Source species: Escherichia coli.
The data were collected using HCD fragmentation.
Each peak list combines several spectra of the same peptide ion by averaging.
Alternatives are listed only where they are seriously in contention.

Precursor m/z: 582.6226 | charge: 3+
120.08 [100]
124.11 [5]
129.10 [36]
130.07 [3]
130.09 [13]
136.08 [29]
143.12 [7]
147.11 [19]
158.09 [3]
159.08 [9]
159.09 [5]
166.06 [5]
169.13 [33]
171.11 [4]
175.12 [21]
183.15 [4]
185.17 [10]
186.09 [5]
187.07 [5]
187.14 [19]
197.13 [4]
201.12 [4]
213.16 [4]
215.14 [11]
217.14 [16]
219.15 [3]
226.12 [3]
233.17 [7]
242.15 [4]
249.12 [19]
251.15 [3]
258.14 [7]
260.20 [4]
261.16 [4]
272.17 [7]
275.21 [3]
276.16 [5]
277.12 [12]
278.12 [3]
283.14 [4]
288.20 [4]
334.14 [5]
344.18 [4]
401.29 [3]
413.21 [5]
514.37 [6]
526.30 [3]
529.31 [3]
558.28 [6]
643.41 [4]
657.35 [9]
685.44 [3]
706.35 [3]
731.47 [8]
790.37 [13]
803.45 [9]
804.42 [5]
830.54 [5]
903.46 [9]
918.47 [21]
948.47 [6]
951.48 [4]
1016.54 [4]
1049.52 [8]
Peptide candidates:
#1 FELFYNKYDLHEK, fairly confident
Molecular formula: C84H116N18O23 | Calculated monoisotopic mass: 1744.8461 Da | Explained intensity: 41% | Taxon: Escherichia coli
Fragment ions: 147.11 (y1) | 276.16 (y2) | 413.21 (y3) | 526.30 (y4) | 277.12 (b2) | 129.10 (y1-H2O) | 130.09 (y1-NH3) | 258.14 (y2-H2O) | 249.12 (a2) | 120.08 (Imm-F) | 136.08 (Imm-Y) | 278.12 (b2 13C)